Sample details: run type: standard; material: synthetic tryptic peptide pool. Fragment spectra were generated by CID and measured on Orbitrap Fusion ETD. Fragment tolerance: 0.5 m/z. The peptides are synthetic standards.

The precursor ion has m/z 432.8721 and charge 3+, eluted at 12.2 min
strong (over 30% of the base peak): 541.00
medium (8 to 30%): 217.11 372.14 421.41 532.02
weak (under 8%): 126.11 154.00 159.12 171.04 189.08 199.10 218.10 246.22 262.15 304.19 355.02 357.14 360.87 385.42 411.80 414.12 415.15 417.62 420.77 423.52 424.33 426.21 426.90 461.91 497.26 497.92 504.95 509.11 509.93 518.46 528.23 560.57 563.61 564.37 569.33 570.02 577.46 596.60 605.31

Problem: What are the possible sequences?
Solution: SESAASSTGKEDK
Estimated confidence: very high

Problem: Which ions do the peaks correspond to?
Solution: 189.08 = a2, 199.10 = b2-H2O, 217.11 = b2, 262.15 = y2, 461.91 = y9^2, 497.26 = y10^2, 532.02 = y11-H2O^2, 541.00 = y11^2

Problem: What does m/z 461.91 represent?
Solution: At m/z 461.91: y9^2, corresponding to the last 9 residues (ASSTGKEDK), charge 2+.